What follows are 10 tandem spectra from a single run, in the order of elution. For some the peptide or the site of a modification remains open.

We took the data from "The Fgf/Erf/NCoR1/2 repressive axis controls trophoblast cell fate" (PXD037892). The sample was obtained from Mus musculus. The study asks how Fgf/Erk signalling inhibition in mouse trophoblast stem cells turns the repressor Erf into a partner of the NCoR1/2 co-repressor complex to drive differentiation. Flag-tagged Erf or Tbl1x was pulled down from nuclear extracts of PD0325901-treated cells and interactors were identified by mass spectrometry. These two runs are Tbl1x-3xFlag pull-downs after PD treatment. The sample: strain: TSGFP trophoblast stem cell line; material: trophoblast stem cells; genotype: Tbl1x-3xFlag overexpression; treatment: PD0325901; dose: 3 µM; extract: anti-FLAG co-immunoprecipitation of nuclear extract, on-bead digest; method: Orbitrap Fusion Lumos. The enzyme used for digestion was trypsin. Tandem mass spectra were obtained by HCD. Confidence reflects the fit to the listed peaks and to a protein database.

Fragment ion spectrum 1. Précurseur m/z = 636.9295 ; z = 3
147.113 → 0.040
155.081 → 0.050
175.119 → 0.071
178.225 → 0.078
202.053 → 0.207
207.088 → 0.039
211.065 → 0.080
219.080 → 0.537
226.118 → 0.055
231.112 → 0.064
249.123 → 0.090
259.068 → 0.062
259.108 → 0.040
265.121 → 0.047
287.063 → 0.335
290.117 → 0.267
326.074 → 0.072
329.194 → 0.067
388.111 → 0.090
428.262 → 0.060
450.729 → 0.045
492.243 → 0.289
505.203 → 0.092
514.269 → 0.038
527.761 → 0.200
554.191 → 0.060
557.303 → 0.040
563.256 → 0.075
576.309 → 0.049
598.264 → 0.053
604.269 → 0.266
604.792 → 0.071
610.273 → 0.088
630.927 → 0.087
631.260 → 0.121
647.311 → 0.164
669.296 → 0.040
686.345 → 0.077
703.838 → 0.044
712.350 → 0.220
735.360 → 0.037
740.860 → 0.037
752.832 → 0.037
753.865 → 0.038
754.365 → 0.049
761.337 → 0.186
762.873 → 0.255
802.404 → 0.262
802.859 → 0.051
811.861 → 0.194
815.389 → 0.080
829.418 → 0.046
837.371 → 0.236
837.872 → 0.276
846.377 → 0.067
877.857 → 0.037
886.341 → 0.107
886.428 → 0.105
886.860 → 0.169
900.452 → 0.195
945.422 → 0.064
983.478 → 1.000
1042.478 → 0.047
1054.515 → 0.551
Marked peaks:
- y1 +R, 175.119
- y5, 576.309
- y7 +PE, 802.404
- y9^2+ +RS(+79.97), 563.256
- y11^2+ +PD, 669.296
- y13^2+ +PS, 761.337
- y14^2+ +T, 811.861
- b2 +HC(+45.99), 287.063
- b3 +T, 388.111
- b9^2+, 554.191
- y9-H3PO4^2+, 514.269
- y13-H3PO4^2+, 712.350
- y14-H3PO4^2+, 762.873
- y14-H2O^2+, 802.859
- y15-H3PO4^2+, 837.371
- b9-H3PO4^2+, 505.203
- a2, 259.068
- precursor-H3PO4^3+, 604.269
- precursor-H2O^3+, 630.927
- precursor-NH3^3+, 631.260
- y15-H3PO4^2+ iso1, 837.872
Best hit: HC(+45.99)TPSPDRS(+79.97)PELSSNR
Reliability: near certain, 99%
Chemical formula: C72H118N25O30PS2
Species: Mus musculus
Residues the ladder does not order: H1-C2, P4-S5, P6-D7, R8-S9, P10-E11, L12-N15

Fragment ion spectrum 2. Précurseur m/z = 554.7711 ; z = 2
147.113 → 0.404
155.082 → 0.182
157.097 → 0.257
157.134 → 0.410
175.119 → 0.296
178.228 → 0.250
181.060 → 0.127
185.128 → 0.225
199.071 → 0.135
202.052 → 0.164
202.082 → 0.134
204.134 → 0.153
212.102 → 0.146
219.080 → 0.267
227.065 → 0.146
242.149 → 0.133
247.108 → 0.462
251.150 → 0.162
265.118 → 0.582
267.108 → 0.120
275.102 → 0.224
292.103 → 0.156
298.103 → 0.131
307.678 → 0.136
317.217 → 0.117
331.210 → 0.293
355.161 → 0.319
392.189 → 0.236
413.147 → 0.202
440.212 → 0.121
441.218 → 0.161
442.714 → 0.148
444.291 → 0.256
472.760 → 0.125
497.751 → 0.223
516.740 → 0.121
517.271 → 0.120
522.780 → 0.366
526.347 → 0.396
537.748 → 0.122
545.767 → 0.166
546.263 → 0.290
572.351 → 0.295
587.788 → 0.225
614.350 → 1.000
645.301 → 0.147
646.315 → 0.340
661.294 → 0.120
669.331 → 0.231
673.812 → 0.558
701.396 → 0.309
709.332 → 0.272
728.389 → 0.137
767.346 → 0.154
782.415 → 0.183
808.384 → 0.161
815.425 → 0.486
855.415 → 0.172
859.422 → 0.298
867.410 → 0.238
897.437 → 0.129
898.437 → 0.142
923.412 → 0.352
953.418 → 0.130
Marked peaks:
- y1 +R, 175.119
- y3 +HE, 441.218
- y5 +LD, 669.331
- y6 +I, 782.415
- y7 +D, 897.437
- y8^2+ +P, 497.751
- b2 +NP, 212.102
- b4 +DI, 440.212
- precursor-H2O^2+, 545.767
- precursor-NH3^2+, 546.263
- y7 iso1, 898.437
Best hit: NPDILDHER
Reliability: likely, 80%

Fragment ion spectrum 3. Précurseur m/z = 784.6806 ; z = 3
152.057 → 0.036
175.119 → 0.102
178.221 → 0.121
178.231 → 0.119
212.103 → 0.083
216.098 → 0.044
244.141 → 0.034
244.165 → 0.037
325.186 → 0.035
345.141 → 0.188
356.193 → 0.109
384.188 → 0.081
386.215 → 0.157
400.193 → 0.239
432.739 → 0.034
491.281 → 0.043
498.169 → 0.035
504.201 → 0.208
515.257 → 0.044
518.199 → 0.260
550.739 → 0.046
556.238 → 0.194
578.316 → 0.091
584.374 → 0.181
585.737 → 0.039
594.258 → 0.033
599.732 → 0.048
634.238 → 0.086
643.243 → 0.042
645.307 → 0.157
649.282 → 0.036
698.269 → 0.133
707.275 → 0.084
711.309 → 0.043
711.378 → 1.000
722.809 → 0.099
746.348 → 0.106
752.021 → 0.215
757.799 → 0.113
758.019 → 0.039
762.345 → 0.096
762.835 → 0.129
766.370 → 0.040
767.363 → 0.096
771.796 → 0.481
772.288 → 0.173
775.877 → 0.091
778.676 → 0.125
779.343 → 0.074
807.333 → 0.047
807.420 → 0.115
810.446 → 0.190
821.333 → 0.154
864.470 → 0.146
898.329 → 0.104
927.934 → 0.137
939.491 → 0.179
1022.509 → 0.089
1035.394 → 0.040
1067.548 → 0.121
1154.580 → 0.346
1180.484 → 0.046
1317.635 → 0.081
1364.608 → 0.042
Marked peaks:
- y1 +R, 175.119
- y3 +PN, 386.215
- y4 +E, 515.257
- y6 +PV, 711.378
- y6^2+, 356.193
- y7 +V, 810.446
- y8 +E, 939.491
- y9 +Q, 1067.548
- y10 +S, 1154.580
- y11 +Y, 1317.635
- y16^2+, 927.934
- b2 +SR, 244.141
- b4 +SS(+79.97), 498.169
- b8, 898.329
- b9 +H, 1035.394
- b9^2+, 518.199
- b10^2+ +Y, 599.732
- b11^2+ +S, 643.243
- b12^2+ +Q, 707.275
- b13^2+ +E, 771.796
- b14^2+ +V, 821.333
- b4-H3PO4, 400.193
- b10-H3PO4^2+, 550.739
- b11-H3PO4^2+, 594.258
- b11-H2O^2+, 634.238
- b12-H2O^2+, 698.269
- b13-H3PO4^2+, 722.809
- precursor-H3PO4^3+, 752.021
- precursor-H2O^3+, 778.676
- int(PN), 212.103
- int(SQ), 216.098
- int(SQE), 345.141
Best hit: SRSS(+79.97)PSTDHYSQEVPVEPNR
Reliability: likely, 80%
Competing matches: SRS(+79.97)SPSTDHYSQEVPVEPNR - long shot, 15%
Species: Mus musculus

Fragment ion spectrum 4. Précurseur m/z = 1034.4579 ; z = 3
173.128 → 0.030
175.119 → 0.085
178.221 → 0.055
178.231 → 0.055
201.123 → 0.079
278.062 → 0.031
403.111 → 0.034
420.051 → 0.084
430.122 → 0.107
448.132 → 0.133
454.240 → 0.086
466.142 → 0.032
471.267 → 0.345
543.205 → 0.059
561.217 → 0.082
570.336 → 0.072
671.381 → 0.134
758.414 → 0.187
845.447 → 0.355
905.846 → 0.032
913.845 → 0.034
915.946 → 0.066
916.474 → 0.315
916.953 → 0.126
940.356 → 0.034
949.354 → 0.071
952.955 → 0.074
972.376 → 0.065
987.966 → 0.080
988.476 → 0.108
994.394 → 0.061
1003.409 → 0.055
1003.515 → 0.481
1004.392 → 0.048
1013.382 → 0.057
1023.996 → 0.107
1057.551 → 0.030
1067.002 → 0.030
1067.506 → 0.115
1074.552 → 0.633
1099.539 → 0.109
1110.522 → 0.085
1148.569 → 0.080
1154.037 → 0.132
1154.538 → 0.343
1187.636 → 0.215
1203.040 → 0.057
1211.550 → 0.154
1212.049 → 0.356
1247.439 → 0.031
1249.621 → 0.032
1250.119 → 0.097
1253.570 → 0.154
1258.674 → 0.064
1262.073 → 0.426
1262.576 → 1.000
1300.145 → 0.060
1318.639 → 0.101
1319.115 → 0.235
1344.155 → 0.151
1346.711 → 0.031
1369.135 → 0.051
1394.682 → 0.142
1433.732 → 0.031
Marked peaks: -
Best hit: not identified

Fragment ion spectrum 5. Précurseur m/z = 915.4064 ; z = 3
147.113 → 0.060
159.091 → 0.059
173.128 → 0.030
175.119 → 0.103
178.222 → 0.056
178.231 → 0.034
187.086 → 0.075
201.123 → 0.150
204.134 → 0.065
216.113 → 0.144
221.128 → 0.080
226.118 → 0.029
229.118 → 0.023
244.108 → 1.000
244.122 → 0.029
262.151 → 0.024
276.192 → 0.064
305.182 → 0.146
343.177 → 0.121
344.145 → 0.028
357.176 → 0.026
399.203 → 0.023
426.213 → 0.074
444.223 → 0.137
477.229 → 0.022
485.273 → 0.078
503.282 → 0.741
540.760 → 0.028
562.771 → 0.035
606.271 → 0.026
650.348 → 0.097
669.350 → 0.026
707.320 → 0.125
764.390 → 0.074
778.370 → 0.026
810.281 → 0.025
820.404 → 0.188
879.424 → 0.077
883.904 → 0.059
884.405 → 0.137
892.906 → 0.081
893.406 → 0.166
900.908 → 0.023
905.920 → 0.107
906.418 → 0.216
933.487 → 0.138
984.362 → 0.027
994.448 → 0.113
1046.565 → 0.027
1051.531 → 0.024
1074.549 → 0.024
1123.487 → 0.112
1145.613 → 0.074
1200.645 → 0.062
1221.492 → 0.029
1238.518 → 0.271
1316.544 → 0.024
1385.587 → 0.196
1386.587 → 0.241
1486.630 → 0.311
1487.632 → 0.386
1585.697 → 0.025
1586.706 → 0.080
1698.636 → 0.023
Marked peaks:
- y1 +K, 147.113
- y3 +SA, 305.182
- y5 +GD, 477.229
- y6 +E, 606.271
- y7 +T, 707.320
- y8 +L, 820.404
- y9 +I, 933.487
- y10 +L, 1046.565
- b2 +LD, 229.118
- b3 +D, 344.145
- a2, 201.123
Best hit: LDDANDAGSRN(+0.98)STEC(+45.99)TLILTEGDSAK as its M+1 isotope
Reliability: toss-up, 45%
Competing matches: LDDAN(+0.98)DAGSRNSTEC(+45.99)TLILTEGDSAK as its M+1 isotope - toss-up, 45%
Species: Mus musculus

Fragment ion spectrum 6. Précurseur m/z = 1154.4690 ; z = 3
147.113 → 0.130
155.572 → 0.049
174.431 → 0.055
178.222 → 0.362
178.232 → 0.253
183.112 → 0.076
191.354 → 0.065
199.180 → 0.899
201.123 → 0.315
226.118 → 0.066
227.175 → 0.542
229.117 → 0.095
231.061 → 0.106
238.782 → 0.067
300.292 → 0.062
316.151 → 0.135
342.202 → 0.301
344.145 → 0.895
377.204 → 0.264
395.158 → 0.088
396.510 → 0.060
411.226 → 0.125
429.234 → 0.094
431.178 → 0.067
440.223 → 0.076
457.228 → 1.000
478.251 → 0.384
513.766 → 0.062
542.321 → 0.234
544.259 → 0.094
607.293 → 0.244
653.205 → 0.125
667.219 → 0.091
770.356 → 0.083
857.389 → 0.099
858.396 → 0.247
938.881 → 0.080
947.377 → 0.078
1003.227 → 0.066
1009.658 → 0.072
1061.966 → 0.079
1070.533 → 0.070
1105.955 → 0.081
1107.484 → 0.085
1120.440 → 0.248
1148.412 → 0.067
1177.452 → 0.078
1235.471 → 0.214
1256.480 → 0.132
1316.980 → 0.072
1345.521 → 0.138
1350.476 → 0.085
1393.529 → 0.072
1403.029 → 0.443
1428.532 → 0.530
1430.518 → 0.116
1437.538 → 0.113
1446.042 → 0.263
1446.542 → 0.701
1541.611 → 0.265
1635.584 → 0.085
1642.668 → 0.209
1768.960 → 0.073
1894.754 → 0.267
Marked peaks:
- y1 +K, 147.113
- y3 +TE, 377.204
- y4 +T, 478.251
- y5 +E, 607.293
- y6 +Y, 770.356
- y7 +S, 857.389
- y10 +C(+45.99)SY, 1256.480
- y12 +GD, 1428.532
- y13 +L, 1541.611
- y14 +T, 1642.668
- y17^2+ +GGH, 947.377
- y26^2+, 1446.042
- b2 +LL, 227.175
- b3 +D, 342.202
- b4 +D, 457.228
- b10, 1107.484
- b22^2+, 1177.452
- y25-H2O^2+, 1393.529
- y26-NH3^2+, 1437.538
- a2, 199.180
- a4, 429.234
- int(IS-H2O), 183.112
- int(IS), 201.123
- int(LD), 229.117
- int(DD), 231.061
- int(DIS), 316.151
- int(LDD), 344.145
- int(DDIS), 431.178
- y7 iso1, 858.396
- y26^2+ iso1, 1446.542
Best hit: LLDDISN(+0.98)GYDDTEDGGHTLGDC(+45.99)SYSYETTEK as its M+1 isotope
Reliability: very likely, 90%
Chemical formula: C143H210N34O62S2
Species: Mus musculus
Residues the ladder does not order: S6-D10, D11-D14, G15-H17, G20-D21, S23-Y24, T29-E30

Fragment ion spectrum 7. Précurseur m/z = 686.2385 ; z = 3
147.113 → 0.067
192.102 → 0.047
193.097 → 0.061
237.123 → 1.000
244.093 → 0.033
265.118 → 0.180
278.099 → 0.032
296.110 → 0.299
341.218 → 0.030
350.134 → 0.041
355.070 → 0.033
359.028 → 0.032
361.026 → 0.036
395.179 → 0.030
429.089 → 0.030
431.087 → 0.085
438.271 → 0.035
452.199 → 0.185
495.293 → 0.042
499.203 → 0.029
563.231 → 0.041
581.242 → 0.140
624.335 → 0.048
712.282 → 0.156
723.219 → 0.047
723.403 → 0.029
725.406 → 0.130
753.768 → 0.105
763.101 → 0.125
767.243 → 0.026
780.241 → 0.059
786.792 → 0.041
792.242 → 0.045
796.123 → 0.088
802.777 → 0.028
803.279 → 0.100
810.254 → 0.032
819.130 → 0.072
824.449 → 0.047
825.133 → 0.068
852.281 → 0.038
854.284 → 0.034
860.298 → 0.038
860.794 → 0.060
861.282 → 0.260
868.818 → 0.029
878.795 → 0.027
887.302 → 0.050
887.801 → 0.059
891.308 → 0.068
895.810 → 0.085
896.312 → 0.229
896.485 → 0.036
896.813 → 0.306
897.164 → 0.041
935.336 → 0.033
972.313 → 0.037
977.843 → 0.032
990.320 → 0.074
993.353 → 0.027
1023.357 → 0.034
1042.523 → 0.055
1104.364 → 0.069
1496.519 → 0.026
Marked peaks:
- y1 +K, 147.113
- y2 +C(+45.99), 296.110
- y3 +V, 395.179
- y4 +G, 452.199
- y5 +E, 581.242
- y6 +M, 712.282
- y7 +C(+45.99), 861.282
- y8 +E, 990.320
- y9 +N, 1104.364
- b2 +TY, 265.118
- b6, 767.243
- b7 +S, 854.284
- y2-H2O, 278.099
- y5-H2O, 563.231
- y8-H2O, 972.313
- y14-H2O^2+, 852.281
- y15-H2O^2+, 887.801
- b8-H2O, 935.336
- a2, 237.123
- int(NE), 244.093
- int(YAD), 350.134
Best hit: TYADYESVNEC(+45.99)MEGVC(+45.99)K and an aluminium ion in place of three protons (+23.958 Da), position not fixed by the fragments
Reliability: very likely, 90%
Species: Mus musculus

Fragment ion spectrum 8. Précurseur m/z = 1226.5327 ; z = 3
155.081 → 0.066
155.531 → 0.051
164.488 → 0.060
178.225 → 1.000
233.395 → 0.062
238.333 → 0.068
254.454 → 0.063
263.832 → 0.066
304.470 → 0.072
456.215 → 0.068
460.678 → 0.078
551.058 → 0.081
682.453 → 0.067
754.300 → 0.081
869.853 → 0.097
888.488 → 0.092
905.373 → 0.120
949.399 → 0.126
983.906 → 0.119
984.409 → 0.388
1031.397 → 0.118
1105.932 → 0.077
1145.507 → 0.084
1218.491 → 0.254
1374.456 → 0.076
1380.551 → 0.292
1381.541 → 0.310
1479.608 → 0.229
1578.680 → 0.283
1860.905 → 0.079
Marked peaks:
- y6, 754.300
- y8 +NY, 1031.397
- y10 +YW, 1380.551
- y11 +V, 1479.608
- y12 +V, 1578.680
- b18^2+, 949.399
- b19-H2O^2+, 983.906
- b19-H2O^2+ iso1, 984.409
Best hit: MYFLTAHHC(+45.99)GMGTASTAASIVVYWNYQNSTC(+45.99)R as its M+2 isotope
Reliability: toss-up, 60%

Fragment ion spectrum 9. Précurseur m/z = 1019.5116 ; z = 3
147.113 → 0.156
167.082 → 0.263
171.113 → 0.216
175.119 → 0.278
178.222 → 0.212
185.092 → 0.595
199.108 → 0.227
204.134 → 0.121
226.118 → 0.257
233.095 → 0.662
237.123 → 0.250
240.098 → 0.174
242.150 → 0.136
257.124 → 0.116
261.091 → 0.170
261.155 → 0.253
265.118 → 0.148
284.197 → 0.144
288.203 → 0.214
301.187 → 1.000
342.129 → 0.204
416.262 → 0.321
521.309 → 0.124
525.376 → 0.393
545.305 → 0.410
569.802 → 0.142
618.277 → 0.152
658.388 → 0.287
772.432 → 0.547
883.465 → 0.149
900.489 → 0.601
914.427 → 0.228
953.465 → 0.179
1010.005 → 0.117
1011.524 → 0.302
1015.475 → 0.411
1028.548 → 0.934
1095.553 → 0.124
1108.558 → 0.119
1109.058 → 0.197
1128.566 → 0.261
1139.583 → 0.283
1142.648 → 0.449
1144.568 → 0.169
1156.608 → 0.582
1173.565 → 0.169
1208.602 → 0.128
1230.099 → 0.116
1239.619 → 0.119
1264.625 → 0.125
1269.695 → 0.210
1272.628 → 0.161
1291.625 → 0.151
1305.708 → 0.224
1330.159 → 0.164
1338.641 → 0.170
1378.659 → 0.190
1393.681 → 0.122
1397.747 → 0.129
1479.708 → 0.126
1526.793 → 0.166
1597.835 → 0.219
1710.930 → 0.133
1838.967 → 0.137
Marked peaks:
- y1 +K, 147.113
- y2 +N, 261.155
- y4 +FI, 521.309
- y7 +YN(+0.98)D, 914.427
- y8 +T, 1015.475
- y9 +L, 1128.566
- y10 +Y, 1291.625
- y11 +S, 1378.659
- y12 +T, 1479.708
- b5, 525.376
- b10, 1142.648
- b11 +Y, 1305.708
- b16^2+, 883.465
- b20-H2O^2+, 1144.568
- int(LLG), 284.197
- int(PED), 342.129
- int(PEDYL), 618.277
Best hit: KLLGLPEDYLYGQSTSYLTYN(+0.98)DFINK
Reliability: very likely, 85%
Chemical formula: C142H210N30O45
Species: Mus musculus
Residues the ladder does not order: K1-L5, P6-L10, G12-S14, Y20-D22, F23-I24

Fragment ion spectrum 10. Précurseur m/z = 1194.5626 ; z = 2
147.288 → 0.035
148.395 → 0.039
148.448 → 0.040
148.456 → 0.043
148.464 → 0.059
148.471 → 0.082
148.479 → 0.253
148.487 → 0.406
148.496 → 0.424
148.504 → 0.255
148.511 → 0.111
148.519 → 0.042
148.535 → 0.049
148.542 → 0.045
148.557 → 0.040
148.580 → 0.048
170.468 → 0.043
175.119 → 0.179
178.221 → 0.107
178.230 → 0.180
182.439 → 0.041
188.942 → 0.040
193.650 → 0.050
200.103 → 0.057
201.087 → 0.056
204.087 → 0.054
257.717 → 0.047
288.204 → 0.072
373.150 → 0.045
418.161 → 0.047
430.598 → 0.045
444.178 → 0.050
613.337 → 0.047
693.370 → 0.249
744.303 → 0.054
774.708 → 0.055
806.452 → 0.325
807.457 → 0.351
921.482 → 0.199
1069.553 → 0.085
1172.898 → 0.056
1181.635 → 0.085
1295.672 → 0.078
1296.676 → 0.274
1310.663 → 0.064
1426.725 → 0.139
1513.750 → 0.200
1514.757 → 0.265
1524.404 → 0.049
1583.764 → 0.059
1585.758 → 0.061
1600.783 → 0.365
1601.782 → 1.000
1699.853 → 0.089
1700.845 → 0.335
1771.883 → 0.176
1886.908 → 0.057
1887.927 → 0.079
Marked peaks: -
Best hit: no reliable match